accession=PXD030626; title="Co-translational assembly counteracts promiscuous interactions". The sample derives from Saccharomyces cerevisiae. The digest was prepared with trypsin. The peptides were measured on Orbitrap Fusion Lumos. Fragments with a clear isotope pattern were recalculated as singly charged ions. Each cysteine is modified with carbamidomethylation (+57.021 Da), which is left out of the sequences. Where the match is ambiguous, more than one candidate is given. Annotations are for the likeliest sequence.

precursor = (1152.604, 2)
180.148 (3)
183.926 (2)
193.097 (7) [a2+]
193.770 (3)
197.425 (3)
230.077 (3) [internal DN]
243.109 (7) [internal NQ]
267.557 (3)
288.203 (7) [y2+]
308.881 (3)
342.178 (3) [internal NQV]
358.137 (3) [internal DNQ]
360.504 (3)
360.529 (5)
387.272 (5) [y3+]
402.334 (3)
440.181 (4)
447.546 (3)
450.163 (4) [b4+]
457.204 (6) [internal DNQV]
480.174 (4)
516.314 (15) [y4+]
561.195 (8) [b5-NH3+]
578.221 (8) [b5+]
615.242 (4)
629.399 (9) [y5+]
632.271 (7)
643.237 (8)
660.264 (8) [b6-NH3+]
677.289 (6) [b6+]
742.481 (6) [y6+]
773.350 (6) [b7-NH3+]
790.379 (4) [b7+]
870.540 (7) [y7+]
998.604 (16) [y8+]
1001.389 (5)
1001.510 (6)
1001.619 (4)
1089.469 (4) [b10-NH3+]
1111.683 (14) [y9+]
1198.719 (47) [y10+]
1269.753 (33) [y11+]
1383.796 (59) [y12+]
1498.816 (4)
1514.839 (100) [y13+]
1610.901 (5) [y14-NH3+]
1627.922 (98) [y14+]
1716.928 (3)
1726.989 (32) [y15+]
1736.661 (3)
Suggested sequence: GYDNQVIMNASLQQLIEVLR, high
Modified residues: none
Share of listed intensity explained: 87%
Backbone bonds with an ion: 15 of 19
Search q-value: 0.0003
Source protein: Acetyl-CoA carboxylase (ACC1, Q00955)
Location: 815-834
Neutral mass: 2303.193 Da
Stretches of unproven order: G1-N4, L19-R20